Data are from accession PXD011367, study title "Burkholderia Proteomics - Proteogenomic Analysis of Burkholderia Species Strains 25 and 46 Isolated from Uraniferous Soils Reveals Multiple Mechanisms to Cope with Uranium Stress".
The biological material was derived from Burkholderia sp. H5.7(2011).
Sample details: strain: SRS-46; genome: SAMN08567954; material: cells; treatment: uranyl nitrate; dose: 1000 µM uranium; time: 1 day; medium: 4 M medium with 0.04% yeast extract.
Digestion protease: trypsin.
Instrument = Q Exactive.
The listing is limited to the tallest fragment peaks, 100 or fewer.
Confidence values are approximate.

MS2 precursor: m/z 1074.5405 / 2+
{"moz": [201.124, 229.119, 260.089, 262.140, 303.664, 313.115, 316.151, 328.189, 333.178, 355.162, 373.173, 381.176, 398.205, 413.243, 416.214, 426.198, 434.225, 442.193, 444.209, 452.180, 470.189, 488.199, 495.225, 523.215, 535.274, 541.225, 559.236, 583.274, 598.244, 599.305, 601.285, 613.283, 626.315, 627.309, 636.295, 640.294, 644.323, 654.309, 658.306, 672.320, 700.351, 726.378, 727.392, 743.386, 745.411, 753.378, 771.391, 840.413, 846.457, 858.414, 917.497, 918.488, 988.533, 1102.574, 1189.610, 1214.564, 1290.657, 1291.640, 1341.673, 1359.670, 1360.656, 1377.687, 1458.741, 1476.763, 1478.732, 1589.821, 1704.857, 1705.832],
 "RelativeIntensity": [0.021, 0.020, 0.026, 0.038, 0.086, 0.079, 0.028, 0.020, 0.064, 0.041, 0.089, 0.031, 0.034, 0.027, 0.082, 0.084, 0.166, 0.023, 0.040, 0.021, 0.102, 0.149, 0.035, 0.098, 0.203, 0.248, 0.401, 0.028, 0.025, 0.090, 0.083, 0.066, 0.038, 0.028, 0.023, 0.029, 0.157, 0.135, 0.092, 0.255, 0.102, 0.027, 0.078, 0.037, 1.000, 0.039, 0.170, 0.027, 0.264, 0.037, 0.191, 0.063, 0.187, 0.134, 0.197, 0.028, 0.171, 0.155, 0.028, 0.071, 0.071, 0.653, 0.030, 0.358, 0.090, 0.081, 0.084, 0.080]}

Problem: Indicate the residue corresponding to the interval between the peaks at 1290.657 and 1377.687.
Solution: A difference of 87.030 is observed; it matches serine (S), residue mass 87.032.

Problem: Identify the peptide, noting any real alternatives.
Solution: ADGSLDIVSTSNAATPLTTADK
Estimated confidence: confident

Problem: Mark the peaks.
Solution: 262.140 is y2 +DK, 333.178 is y3 +A, 434.225 is y4 +T, 535.274 is y5 +T, 745.411 is y7 +PL, 846.457 is y8 +T, 917.497 is y9 +A, 988.533 is y10 +A, 1102.574 is y11 +N, 1189.610 is y12 +S, 1290.657 is y13 +T, 1377.687 is y14 +S, 1476.763 is y15 +V, 1704.857 is y17 +DI, 444.209 is b5, 559.236 is b6 +D, 672.320 is b7 +I, 771.391 is b8 +V, 858.414 is b9 +S, 316.151 is y3-17, 416.214 is y4-18, 727.392 is y7-18, 1359.670 is y14-18, 1360.656 is y14-17, 1458.741 is y15-18, 313.115 is b4-18, 426.198 is b5-18, 541.225 is b6-18, 654.309 is b7-18, 753.378 is b8-18, 840.413 is b9-18, 1214.564 is b13-17, 644.323 is a7, 201.124 is int SL, 229.119 is int LD, 260.089 is int DGS, 328.189 is int DIV, 373.173 is int DGSL, 413.243 is int TPLT, 599.305 is int PLTTAD

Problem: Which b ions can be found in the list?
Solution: b5, b6, b7, b8 and b9.

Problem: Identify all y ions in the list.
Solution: y2, y3, y4, y5, y7, y8, y9, y10, y11, y12, y13, y14, y15 and y17.

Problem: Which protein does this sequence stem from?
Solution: Superoxide dismutase (sodB, A0AAE8NCK1, Burkholderia cepacia), residues 163 to 184 (shared; other genes: 3).